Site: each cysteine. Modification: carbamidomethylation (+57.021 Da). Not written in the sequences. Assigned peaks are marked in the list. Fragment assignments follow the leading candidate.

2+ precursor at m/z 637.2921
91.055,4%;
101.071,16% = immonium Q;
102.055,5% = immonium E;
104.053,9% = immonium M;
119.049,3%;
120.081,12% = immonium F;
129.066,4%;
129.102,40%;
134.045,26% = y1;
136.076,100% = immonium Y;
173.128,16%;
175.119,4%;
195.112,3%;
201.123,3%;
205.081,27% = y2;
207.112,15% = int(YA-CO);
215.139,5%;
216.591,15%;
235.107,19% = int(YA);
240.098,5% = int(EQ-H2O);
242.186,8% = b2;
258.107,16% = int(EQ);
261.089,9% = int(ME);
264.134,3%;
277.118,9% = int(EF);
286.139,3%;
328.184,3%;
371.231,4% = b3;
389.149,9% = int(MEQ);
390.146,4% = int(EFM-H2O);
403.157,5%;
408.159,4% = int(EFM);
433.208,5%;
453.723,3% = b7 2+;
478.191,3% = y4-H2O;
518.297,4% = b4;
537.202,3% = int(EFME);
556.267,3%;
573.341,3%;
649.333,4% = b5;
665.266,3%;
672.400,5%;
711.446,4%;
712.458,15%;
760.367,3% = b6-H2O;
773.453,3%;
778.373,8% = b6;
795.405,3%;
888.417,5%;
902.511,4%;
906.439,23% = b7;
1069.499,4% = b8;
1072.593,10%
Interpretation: LKEFMEQYAD, almost certain, 99%
Modified residues: none | Theoretical neutral mass: 1272.5696 Da | Backbone bonds with an ion: 8 of 9 | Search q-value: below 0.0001 | Source protein: Aminotransferase (IGS65_007805, A0AAX1K1Z3) | Position in protein: 382-391 | Species: Streptococcus mutans | Stretches of unproven order: L1-K2

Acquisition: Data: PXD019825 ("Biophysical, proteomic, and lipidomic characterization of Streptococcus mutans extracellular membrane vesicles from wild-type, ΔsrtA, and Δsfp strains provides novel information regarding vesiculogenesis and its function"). The sample is from Streptococcus mutans serotype C. Peptides were produced with trypsin as the protease. Instrument used: Q Exactive HF.